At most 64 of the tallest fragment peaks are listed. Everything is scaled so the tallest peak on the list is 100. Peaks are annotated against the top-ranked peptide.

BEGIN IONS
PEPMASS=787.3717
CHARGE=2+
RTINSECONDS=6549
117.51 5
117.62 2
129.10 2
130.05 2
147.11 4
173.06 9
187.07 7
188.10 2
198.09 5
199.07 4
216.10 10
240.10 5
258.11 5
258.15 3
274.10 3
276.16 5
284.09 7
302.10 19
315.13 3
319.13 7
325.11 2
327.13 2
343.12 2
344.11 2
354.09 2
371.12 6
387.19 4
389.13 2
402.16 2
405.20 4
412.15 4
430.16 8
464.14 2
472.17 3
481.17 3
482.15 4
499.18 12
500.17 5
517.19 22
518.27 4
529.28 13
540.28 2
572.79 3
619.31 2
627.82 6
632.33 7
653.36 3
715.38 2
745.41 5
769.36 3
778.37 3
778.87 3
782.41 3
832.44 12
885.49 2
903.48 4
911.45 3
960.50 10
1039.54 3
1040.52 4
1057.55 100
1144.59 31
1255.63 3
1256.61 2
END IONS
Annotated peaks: 1057.55 [y10], 1144.59 [y11], 517.19 [b5], 302.10 [b3], 529.28 [y10++], 832.44 [y7], 499.18 [b5-H2O], 216.10 [internal QS], 960.50 [y9], 173.06 [b2], 430.16 [b4], 632.33 [y5], 187.07 [internal GE], 284.09 [b3-H2O], 627.82 [y12-H2O++], 240.10 [internal EQ-H2O], 745.41 [y6], 276.16 [y2], 198.09 [internal QS-H2O], 500.17 [b5-NH3], 258.11 [internal EQ], 387.19 [y3-H2O], 903.48 [y8], 405.20 [y3], 1040.52 [y10-NH3], 147.11 [y1], 412.15 [b4-H2O], 778.87 [parent-H2O++ isotope], 315.13 [internal GEQ], 572.79 [y11++], 274.10 [a3], 1039.54 [y10-H2O], 778.37 [parent-H2O++], 258.15 [y2-H2O], 402.16 [a4], 129.10 [y1-H2O], 540.28 [internal PGASLN], 188.10 [internal QS-CO]
Candidates, best first:
1. DGEQSPGASLNLEEK (0.99)
Formula: C64H104N18O28
Calculated mass: 1572.7267 Da
Share of listed intensity explained: 82%
Backbone bonds with an ion: 12 of 14
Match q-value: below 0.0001
Measured neutral mass: 1572.729 Da
Residues whose order the peaks leave open: D1-G2, N11-L12

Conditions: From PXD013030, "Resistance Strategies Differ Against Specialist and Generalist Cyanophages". Experimental condition: organism: Synechococcus; treatment: cyanophage infection. Peptides were produced with trypsin as the protease. Which instrument and fragmentation? Q Exactive and HCD.